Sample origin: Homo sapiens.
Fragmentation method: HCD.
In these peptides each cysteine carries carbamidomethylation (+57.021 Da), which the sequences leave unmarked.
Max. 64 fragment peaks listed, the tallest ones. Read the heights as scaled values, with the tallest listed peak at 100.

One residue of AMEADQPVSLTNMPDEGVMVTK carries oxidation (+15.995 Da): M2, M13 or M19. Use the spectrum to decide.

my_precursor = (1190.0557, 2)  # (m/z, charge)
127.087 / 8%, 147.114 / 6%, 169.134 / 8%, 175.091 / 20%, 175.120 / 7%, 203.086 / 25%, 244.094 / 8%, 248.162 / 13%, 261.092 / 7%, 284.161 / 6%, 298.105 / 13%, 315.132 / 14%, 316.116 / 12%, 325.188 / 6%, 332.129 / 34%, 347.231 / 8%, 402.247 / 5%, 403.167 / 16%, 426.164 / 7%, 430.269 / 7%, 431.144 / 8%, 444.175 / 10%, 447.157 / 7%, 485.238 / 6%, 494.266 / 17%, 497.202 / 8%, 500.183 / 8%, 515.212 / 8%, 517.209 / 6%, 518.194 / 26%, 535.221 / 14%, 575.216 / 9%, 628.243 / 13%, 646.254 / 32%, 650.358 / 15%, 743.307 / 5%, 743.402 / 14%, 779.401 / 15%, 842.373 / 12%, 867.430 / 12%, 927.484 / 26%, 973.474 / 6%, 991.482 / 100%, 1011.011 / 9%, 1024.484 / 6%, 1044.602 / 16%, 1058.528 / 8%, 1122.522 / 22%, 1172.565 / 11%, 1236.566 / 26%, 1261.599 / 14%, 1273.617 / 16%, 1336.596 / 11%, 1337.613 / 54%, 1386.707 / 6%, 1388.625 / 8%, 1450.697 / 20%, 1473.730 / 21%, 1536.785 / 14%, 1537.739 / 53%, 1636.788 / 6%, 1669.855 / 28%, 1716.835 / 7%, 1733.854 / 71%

The site is M19, that is, AMEADQPVSLTNMPDEGVM[+15.9949]VTK. Fits M19, not M13: y4 at 494.266, y7 at 779.401 and y9 at 991.482. Take y9 at 991.482, y12 at 1337.613 and y16 at 1733.854: this evidence fits M19 and not M2.

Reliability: near certain
Assigned peaks:
ion	m/z
y1	147.11
a2	175.09
b2	203.09
int. DQ	244.09
y2	248.16
int. ME	261.09
int. PVS	284.16
int. EAD-H2O	298.11
int. ADQ	315.13
int. EAD	316.12
int. QPV	325.19
b3	332.13
y3	347.23
b4	403.17
y4-CH4SO	430.27
int. EADQ	444.18
int. MEAD	447.16
y4	494.27
b5-H2O	500.18
b5	518.19
b6-H2O	628.24
b6	646.25
y6	650.36
b7	743.31
y7	779.40
b8	842.37
y16++	867.43
y9-CH4SO	927.48
y9-H2O	973.47
y9	991.48
y19++	1024.48
y10-CH4SO	1058.53
y10	1122.52
y11-CH4SO	1172.57
y11	1236.57
y12-CH4SO	1273.62
y12	1337.61
y13-CH4SO	1386.71
b13	1388.63
y13	1450.70
y14-CH4SO	1473.73
y14	1537.74
y15	1636.79
y16-CH4SO	1669.86
y16-NH3	1716.84
y16	1733.85